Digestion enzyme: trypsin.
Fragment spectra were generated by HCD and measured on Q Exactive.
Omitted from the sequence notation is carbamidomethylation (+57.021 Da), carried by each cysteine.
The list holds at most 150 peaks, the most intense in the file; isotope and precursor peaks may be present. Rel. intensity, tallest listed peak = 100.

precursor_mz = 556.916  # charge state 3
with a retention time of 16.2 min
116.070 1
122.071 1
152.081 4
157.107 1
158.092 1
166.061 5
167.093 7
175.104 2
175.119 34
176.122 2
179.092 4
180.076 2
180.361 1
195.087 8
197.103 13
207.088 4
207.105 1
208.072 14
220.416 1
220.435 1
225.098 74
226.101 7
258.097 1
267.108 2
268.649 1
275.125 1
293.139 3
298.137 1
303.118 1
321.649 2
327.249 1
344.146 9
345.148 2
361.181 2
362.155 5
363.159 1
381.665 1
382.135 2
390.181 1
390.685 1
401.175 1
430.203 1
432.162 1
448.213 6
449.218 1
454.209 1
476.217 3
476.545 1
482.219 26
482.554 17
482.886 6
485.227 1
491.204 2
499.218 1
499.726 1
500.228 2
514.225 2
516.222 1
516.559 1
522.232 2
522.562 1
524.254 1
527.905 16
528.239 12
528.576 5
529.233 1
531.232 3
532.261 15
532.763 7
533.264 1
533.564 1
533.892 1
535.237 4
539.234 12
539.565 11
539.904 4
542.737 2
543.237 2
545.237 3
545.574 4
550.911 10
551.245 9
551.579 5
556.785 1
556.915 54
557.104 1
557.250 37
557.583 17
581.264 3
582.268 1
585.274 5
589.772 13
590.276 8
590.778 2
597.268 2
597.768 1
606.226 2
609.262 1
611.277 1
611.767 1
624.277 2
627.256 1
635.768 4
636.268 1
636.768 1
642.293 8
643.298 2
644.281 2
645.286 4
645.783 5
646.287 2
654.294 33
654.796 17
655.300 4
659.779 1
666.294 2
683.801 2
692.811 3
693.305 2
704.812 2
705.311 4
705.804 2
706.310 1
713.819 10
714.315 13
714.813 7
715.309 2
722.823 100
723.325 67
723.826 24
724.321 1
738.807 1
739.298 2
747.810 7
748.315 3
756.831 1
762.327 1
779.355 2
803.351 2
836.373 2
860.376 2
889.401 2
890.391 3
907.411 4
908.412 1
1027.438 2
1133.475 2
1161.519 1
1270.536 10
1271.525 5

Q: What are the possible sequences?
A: SHHEDRAGHGHSADR, probability 99%

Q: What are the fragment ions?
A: 157.107 y1-H2O, 158.092 y1-NH3, 167.093 int(GH-CO), 175.119 y1, 176.122 y1 13C, 195.087 int(GH), 197.103 a2, 207.088 b2-H2O, 225.098 b2, 226.101 b2 13C, 267.108 int(HE), 275.125 int(HH), 293.139 y5^2, 321.649 y6^2, 344.146 b3-H2O, 345.148 b3-H2O 13C, 361.181 y3, 362.155 b3, 363.159 b3 13C, 381.665 b6^2, 382.135 int(HED), 390.181 y7^2, 390.685 y7^2 13C, 401.175 int(EDR), 430.203 y4-H2O, 448.213 y4, 449.218 y4 13C, 454.209 y9^2, 482.219 y13^3, 482.554 y13^3 13C, 482.886 y13^3 13C2, 491.204 b4, 514.225 b9^2, 527.905 y14^3, 528.239 y14^3 13C, 528.576 y14^3 13C2, 532.261 y10^2, 532.763 y10^2 13C, 533.264 y10^2 13C2, 542.737 b10^2, 543.237 b10^2 13C, 550.911 precursor-H2O^3, 551.245 precursor-H2O^3 13C, 551.579 precursor-H2O^3 13C2, 556.915 precursor^3, 557.250 precursor^3 13C, 557.583 precursor^3 13C2, 581.264 y11-NH3^2, 585.274 y5, 589.772 y11^2, 590.276 y11^2 13C, 590.778 y11^2 13C2, 606.226 b5, 624.277 y6-H2O, 642.293 y6, 643.298 y6 13C, 645.286 y12-H2O^2, 645.783 b12-H2O^2, 646.287 b12-H2O^2 13C, 654.294 y12^2, 654.796 y12^2 13C, 655.300 y12^2 13C2, 713.819 y13-H2O^2, 714.315 y13-NH3^2, 714.813 y13-NH3^2 13C, 715.309 y13-NH3^2 13C2, 722.823 y13^2, 723.325 y13^2 13C, 723.826 y13^2 13C2, 738.807 b14-H2O^2, 739.298 b14-NH3^2, 747.810 b14^2, 748.315 b14^2 13C, 762.327 b6, 779.355 y7, 836.373 y8, 889.401 y9-H2O, 890.391 b8, 907.411 y9, 908.412 y9 13C, 1027.438 b9, 1161.519 y11-NH3